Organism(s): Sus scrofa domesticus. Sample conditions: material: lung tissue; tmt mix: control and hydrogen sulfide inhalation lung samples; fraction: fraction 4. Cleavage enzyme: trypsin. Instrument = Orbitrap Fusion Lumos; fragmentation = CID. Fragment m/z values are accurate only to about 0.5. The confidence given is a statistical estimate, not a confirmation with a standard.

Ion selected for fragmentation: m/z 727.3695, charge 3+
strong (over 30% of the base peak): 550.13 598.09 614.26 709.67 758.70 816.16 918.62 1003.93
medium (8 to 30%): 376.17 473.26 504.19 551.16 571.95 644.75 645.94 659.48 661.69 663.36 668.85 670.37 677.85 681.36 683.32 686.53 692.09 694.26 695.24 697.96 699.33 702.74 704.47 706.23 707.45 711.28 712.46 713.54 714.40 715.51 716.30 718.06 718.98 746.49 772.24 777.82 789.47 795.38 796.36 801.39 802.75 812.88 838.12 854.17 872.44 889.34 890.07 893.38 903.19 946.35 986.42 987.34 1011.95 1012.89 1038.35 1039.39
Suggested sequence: [+229.1629]-DWVQLDRPFEDFIDR (fairly confident)
Elemental formula: C97[13C]4H147N24[15N]O29
Error: -1.6 ppm
Share of listed intensity explained: 36%
Backbone bonds with an ion: 7 of 14
Precursor neutral mass: 2179.087 Da
Residues whose order the peaks leave open: W2-D6, P8-E10, I13-D14
Interpreted peaks:
550.13 → y4+
551.16 → y4+ 13C
571.95 → b7++
598.09 → y9++
758.70 → b10++
816.16 → b11++
889.34 → b12++
918.62 → y14++
986.42 → b6+
987.34 → b6+ 13C
1003.93 → b14++
1038.35 → y8+
1039.39 → y8+ 13C